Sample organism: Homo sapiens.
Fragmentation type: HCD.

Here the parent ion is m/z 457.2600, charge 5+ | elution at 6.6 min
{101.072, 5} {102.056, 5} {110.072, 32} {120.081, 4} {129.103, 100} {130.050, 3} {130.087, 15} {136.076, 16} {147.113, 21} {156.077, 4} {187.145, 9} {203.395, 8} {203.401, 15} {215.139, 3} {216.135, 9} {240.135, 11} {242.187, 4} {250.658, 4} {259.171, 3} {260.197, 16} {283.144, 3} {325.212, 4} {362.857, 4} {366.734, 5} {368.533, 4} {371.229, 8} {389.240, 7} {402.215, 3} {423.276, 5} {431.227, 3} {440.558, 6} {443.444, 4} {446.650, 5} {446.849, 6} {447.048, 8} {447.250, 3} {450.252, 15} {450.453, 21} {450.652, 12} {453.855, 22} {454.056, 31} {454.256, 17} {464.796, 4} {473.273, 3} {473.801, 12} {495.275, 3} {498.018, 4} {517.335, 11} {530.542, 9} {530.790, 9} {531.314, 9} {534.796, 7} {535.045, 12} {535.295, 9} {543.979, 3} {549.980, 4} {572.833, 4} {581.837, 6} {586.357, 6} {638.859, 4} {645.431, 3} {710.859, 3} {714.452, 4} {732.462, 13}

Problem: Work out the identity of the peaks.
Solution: imm Q 101.07, imm E 102.06, b2-H2O^2 120.08, y1-H2O 129.10, y1-NH3 130.09, imm Y 136.08, y1 147.11, b2-NH3 240.14, y2-H2O 242.19, y4-NH3^2 250.66, y4^2 259.17, y2 260.20, y6^2 366.73, y3-H2O 371.23, y3 389.24, b3-H2O 402.22, y7^2 423.28, b7-NH3^2 431.23, precursor-NH3^5 453.86, precursor-NH3^5 13C 454.06, precursor-NH3^5 13C2 454.26, y8-H2O^2 464.80, SKKE internal 473.27, y8^2 473.80, b8-NH3^2 495.28, y4 517.34, y9^2 531.31, y14^3 549.98, y10-H2O^2 572.83, y10^2 581.84, y11^2 638.86, y5 645.43, b12-NH3^2 710.86, y6-H2O 714.45, y6 732.46

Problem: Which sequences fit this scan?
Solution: KQYSKKDKNTDTLSKKELK [99%]

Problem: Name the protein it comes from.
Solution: Filaggrin (FLG, P20930), residues 16 to 34.